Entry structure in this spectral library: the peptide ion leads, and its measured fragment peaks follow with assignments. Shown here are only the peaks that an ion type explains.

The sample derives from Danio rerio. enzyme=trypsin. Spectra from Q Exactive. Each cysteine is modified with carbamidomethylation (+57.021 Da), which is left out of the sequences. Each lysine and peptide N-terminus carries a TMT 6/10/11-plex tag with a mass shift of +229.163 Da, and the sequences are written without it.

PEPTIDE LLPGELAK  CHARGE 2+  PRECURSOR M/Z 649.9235
230.171[100] = intact tag
284.125[10] = internal PGE
315.260[41] = a1
343.255[99] = b1
376.276[29] = y1
397.209[14] = internal LPGE
428.344[12] = a2
447.313[25] = y2
456.339[42] = b2
560.396[8] = y3
689.444[4] = y4
739.456[11] = b5
746.464[5] = y5
843.514[67] = y6
956.600[4] = y7
Confidence in the match: very strong, 99%

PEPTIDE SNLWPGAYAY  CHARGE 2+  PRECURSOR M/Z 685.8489
136.076[79] = imm(Y)
155.082[32] = internal PG
159.092[16] = imm(W)
182.081[12] = y1
226.118[50] = internal PGA
230.170[82] = intact tag
431.246[49] = b2
516.335[43] = a3
544.330[100] = b3
702.414[31] = a4
730.408[51] = b4
884.481[11] = b6
Confidence in the match: very strong, 99%

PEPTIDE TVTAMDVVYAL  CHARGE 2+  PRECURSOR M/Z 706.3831
136.076[55] = imm(Y)
230.170[35] = intact tag
318.114[8] = internal AMD
331.219[9] = b1
430.287[10] = b2
531.334[12] = b3
602.373[24] = b4
848.438[100] = b6
947.505[26] = b7
Confidence in the match: very strong, 99%

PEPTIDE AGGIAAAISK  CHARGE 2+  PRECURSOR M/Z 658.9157
230.171[100] = intact tag
273.213[8] = a1
301.207[11] = b1
376.276[34] = y1
415.251[9] = b3
463.308[11] = y2
500.342[8] = a4
528.334[9] = b4
599.372[14] = b5
647.431[12] = y4
670.410[13] = b6
741.445[26] = b7
Confidence in the match: very strong, 99%